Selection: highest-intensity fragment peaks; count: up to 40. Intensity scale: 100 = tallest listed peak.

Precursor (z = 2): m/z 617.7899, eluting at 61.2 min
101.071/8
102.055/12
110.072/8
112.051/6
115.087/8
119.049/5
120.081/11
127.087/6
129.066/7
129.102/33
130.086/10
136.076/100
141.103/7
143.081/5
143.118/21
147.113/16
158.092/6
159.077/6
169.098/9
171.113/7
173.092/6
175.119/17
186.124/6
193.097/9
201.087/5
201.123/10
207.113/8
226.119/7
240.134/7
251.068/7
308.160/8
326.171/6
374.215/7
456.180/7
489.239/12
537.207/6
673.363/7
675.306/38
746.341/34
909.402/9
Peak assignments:
- y1 +R, 175.119
- y3 +QA, 374.215
- y6 +GED, 675.306
- y8 +YA, 909.402
- b3 +[Gln->pyro-Glu]-QTL, 326.171
- b4 +Y, 489.239
- b7 +AGE, 746.341
- y1-NH3, 158.092
- b3-H2O, 308.160
- int(AG), 129.066
- immonium Q, 101.071
- immonium E, 102.055
- immonium Y, 136.076
Candidates:
1. [Gln->pyro-Glu]-QTLYAGEDQAR | 99%
Modifications: cyclisation to pyroglutamate on the N-terminus
Calculated monoisotopic mass: 1233.5626 Da
Precursor mass error: +2.2 ppm
Cleavages seen: 6 of 10
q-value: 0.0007
Organism: Chlorella vulgaris
Residues whose order the peaks leave open: Q1-L3, G6-E7, Q9-A10

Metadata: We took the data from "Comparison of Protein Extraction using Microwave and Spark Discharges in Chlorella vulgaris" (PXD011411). Sampled organism(s): Chlorella vulgaris. Recorded for this sample: material: whole cells; treatment: spark discharge; extract: pellet; time: directly processed. Enzyme: trypsin. These are HCD spectra acquired on Q Exactive.